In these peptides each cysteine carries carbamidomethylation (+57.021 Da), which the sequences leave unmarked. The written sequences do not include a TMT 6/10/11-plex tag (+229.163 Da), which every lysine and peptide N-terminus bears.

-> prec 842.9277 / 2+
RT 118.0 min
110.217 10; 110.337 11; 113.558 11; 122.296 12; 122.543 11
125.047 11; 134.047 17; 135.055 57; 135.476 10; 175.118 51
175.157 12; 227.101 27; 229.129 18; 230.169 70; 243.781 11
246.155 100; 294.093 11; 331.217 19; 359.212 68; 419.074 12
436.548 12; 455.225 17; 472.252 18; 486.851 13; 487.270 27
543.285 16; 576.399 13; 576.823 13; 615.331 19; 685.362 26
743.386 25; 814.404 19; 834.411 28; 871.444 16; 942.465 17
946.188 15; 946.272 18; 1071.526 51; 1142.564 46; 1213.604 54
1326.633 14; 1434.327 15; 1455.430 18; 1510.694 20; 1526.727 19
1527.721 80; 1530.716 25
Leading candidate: EQQQQEAAAPEAR (prob. 99%)
Molecular formula: C66[13C]4H114N21[15N]O26
Precursor error: +1.7 ppm
Intensity explained: 62%
Backbone bonds with an ion: 11 of 12
Stretches of unproven order: P10-E11
Interpreted peaks:
| m/z | ion |
|---|---|
| 175.118 | y_1 |
| 246.155 | y_2 |
| 472.252 | y_4 |
| 543.285 | y_5 |
| 685.362 | y_7 |
| 814.404 | y_8 |
| 942.465 | y_9 |
| 1326.633 | y_12 |
| 359.212 | b_1 |
| 487.270 | b_2 |
| 615.331 | b_3 |
| 743.386 | b_4 |
| 871.444 | b_5 |
| 1071.526 | b_7 |
| 1142.564 | b_8 |
| 1213.604 | b_9 |
| 229.129 | y_2-NH3 |
| 455.225 | y_4-NH3 |
| 331.217 | a_1 |
| 834.411 | parent-NH3²⁺ |
| 227.101 | int. PE |
| 230.169 | cleaved tag |

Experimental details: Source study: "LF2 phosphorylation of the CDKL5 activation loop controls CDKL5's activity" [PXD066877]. Organism: Chlamydomonas reinhardtii. The sample: method: TMT 6-plex, Q Exactive Plus. The protease used was trypsin. The method of fragmentation was HCD.